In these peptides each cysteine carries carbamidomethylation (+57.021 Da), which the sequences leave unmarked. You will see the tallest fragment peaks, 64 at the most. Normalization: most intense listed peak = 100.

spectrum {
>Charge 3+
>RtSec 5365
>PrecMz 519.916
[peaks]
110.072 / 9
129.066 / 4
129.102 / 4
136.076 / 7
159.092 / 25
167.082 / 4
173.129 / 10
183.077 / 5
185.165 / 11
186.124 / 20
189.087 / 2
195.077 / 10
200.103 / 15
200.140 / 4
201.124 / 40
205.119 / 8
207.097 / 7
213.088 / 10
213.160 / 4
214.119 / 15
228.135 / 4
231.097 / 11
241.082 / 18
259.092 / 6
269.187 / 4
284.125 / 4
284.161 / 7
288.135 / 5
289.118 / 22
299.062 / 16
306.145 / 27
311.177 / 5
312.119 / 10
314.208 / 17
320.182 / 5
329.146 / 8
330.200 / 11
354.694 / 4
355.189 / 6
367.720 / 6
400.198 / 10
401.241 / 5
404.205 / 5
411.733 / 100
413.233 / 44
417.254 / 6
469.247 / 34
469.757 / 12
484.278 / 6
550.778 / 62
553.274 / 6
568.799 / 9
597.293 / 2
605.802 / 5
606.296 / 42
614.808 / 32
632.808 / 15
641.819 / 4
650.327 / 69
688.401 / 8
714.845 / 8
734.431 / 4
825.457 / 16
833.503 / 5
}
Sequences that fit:
1. EEAQYDLRGARSY: 0.99
Protein: Phosphatidylinositol 4-phosphate 5-kinase type-1 gamma (PIP5K1C, O60331); Protein positions: 485-497; Protein's organism: Homo sapiens; Neutral mass: 1556.726 Da; Residues the ladder does not order: G9-Y13
Assigned peaks:
129.066,internal GA
136.076,imm(Y)
200.103,internal AQ
231.097,a2
241.082,b2-H2O
259.092,b2
312.119,b3-H2O
329.146,internal EAQ
355.189,y6^2
411.733,y7^2
469.247,y8^2
550.778,y9^2
553.274,y5
605.802,y10-H2O^2
606.296,y10-NH3^2
614.808,y10^2
641.819,y11-NH3^2
650.327,y11^2
714.845,y12^2

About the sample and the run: The sample was taken from Homo sapiens. The sample: material: glioblastoma cell line cells. Spectra were acquired by HCD fragmentation.